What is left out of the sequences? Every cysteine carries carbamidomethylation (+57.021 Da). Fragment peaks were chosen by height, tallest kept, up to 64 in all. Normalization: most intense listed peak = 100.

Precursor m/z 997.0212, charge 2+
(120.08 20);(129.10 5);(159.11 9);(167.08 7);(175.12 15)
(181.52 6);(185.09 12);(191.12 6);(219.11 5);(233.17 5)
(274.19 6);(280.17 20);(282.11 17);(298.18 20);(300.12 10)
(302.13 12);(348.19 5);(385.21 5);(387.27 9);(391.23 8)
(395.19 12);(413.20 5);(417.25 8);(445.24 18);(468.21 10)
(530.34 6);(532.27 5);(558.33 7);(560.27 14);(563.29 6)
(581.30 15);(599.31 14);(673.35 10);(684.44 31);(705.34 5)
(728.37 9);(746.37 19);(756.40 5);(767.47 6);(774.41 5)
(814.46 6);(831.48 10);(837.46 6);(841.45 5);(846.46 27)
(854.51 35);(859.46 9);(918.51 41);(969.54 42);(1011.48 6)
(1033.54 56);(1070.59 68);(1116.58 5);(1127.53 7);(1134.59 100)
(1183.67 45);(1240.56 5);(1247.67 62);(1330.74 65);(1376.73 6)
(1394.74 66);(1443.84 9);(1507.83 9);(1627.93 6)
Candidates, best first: {"SVDPSLFLTN[Deamidated]SM[Oxidation]PSLLVR": "99%"}
Modifications: deamidation on N10 and oxidation on M12 | Calculated monoisotopic mass: 1992.0238 Da | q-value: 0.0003 | From protein: Magnesium transporter (KIW84_057140, A0A9D4X523) | Position in protein: 158-175 | Protein's organism: Pisum sativum | Residues the ladder does not order: S1-D3, P4-S5, P13-L15
Explained peaks: 120.08 = imm. F, 159.11 = a2, 167.08 = int PS-H2O, 175.12 = y1, 185.09 = int PS, 274.19 = y2, 280.17 = int PSL-H2O, 282.11 = int DPS-H2O, 298.18 = int PSL, 300.12 = int DPS, 302.13 = b3, 348.19 = int SLF, 387.27 = y3, 413.20 = int DPSL, 445.24 = int PSLF, 468.21 = b5-H2O, 558.33 = int PSLFL, 581.30 = b6-H2O, 599.31 = b6, 684.44 = y6, 728.37 = b7-H2O, 746.37 = b7, 767.47 = y7-CH4SO, 814.46 = y7-NH3, 831.48 = y7, 837.46 = y15-H2O 2+, 841.45 = b8-H2O, 846.46 = y15 2+, 854.51 = y8-CH4SO, 859.46 = b8, 918.51 = y8, 969.54 = y9-CH4SO, 1033.54 = y9, 1070.59 = y10-CH4SO, 1116.58 = y10-H2O, 1134.59 = y10, 1183.67 = y11-CH4SO, 1247.67 = y11, 1330.74 = y12-CH4SO, 1376.73 = y12-H2O, 1394.74 = y12, 1507.83 = y13

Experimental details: The sample comes from Lathyrus oleraceus. The sample: material: chloroplast membrane fraction; extract: sucrose gradient membrane fraction, in-gel tryptic digest. Proteins were subjected to digestion with trypsin. Data acquired on Orbitrap Eclipse.